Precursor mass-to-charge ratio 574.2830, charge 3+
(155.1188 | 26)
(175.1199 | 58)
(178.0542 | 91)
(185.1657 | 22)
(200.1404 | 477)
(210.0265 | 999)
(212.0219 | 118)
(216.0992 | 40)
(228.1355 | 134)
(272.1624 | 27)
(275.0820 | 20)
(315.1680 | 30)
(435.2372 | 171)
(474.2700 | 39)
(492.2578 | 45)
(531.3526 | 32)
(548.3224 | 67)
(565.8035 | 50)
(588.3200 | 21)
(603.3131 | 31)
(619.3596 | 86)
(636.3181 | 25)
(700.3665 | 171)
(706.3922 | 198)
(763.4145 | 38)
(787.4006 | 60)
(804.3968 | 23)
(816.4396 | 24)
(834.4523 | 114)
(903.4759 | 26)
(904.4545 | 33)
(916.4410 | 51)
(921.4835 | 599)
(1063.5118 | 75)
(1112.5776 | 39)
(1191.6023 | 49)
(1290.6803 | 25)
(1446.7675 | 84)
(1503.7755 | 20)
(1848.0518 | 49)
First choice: (+57.02)-GC(+57.02)GVVKFESPEVAER
Confidence: 0.70
Neutral mass: 1719.827 Da
Marked peaks:
(155.1188 | 26) (unassigned)
(175.1199 | 58) (y1)
(178.0542 | 91) (unassigned)
(185.1657 | 22) (unassigned)
(200.1404 | 477) (unassigned)
(210.0265 | 999) (unassigned)
(212.0219 | 118) (unassigned)
(216.0992 | 40) (unassigned)
(228.1355 | 134) (unassigned)
(272.1624 | 27) (unassigned)
(275.0820 | 20) (b2)
(315.1680 | 30) (unassigned)
(435.2372 | 171) (unassigned)
(474.2700 | 39) (y4)
(492.2578 | 45) (unassigned)
(531.3526 | 32) (unassigned)
(548.3224 | 67) (unassigned)
(565.8035 | 50) (unassigned)
(588.3200 | 21) (unassigned)
(603.3131 | 31) (y5)
(619.3596 | 86) (unassigned)
(636.3181 | 25) (unassigned)
(700.3665 | 171) (y6)
(706.3922 | 198) (unassigned)
(763.4145 | 38) (unassigned)
(787.4006 | 60) (y7)
(804.3968 | 23) (unassigned)
(816.4396 | 24) (unassigned)
(834.4523 | 114) (unassigned)
(903.4759 | 26) (unassigned)
(904.4545 | 33) (unassigned)
(916.4410 | 51) (y8)
(921.4835 | 599) (unassigned)
(1063.5118 | 75) (y9)
(1112.5776 | 39) (unassigned)
(1191.6023 | 49) (y10)
(1290.6803 | 25) (y11)
(1446.7675 | 84) (y13)
(1503.7755 | 20) (unassigned)
(1848.0518 | 49) (unassigned)

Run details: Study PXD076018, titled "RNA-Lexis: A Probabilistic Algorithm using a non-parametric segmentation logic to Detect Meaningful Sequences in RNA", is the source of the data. Source species: Homo sapiens. Digest: trypsin. The instrument was Orbitrap Exploris 480. Charge deconvolution was applied to those fragments whose charge was readable.